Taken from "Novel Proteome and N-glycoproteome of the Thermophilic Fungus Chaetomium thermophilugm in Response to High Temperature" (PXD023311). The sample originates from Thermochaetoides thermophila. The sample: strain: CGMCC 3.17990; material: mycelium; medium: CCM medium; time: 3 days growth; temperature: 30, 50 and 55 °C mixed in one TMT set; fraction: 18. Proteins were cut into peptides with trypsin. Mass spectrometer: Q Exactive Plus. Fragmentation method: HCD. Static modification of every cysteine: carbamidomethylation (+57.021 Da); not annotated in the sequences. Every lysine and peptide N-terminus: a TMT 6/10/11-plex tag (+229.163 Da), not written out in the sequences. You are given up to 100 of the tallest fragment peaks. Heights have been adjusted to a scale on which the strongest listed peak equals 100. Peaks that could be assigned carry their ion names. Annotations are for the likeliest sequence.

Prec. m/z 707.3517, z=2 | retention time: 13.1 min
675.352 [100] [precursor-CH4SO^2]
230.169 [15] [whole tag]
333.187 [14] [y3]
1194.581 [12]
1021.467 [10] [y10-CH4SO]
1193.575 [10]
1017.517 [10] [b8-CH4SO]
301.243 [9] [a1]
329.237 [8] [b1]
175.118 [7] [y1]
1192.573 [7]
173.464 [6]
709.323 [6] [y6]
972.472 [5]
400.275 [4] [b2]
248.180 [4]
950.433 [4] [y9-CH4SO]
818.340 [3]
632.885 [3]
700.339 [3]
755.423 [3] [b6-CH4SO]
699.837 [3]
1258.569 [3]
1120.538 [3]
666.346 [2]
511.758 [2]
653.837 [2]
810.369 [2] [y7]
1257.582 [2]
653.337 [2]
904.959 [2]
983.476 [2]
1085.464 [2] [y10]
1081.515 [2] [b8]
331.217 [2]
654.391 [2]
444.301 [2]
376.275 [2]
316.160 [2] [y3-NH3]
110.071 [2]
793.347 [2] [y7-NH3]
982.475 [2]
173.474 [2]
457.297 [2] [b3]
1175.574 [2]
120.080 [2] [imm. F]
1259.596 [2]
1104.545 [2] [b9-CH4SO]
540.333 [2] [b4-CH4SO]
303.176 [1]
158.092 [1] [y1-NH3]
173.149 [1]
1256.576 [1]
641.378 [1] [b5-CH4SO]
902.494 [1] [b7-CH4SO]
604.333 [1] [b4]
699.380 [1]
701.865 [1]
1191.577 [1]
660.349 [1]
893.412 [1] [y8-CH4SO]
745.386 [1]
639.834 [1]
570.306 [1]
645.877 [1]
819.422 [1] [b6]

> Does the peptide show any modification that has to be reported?
Yes: oxidation on M4.

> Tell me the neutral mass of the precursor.
1412.689 Da, where the mass equals 2 times (m/z − 1.00728).

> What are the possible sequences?
VAGM[Oxidation]TNFDSAR (0.99)